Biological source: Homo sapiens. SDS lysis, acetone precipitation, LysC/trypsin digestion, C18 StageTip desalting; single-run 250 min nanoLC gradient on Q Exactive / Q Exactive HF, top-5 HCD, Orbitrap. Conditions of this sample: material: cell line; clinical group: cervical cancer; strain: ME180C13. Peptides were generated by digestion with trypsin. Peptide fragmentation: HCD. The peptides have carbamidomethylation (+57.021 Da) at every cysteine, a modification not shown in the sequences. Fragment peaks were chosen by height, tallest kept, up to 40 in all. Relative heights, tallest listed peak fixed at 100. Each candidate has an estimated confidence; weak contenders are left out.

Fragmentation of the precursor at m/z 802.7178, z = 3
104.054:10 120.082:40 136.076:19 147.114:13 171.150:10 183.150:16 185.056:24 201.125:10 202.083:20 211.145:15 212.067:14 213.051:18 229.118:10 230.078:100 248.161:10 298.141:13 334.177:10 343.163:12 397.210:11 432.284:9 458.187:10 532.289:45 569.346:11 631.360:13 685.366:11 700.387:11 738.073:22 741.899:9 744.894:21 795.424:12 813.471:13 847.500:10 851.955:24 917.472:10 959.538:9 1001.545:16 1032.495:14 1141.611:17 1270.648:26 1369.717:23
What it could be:
* DNLDDMGYIVENDVIMHALTK (prob. 99%)
PTMs: none; Molecular formula: C103H164N26O36S2; Monoisotopic mass: 2405.1243 Da; Precursor mass error: +3.0 ppm; Bonds covered: 15 of 20; From protein: Ubiquinone biosynthesis monooxygenase COQ6, mitochondrial (COQ6, Q9Y2Z9); Protein's organism: Homo sapiens; Observed mass: 2405.132 Da; Order not shown by the fragments: D1-N2, G7-Y8, N12-V14, A18-L19
Interpreted peaks:
* 147.114 = y1
* 248.161 = y2
* 432.284 = y4
* 569.346 = y5
* 700.387 = y6
* 813.471 = y7
* 1141.611 = y10
* 1270.648 = y11
* 1369.717 = y12
* 685.366 = y12²⁺
* 741.899 = y13²⁺
* 851.955 = y15²⁺
* 917.472 = y16²⁺
* 1032.495 = y18²⁺
* 230.078 = b2
* 343.163 = b3
* 458.187 = b4
* 212.067 = b2-H2O
* 213.051 = b2-NH3
* 202.083 = a2
* 201.125 = LD-CO internal
* 229.118 = LD internal
* 334.177 = GYI internal
* 104.054 = immonium M
* 136.076 = immonium Y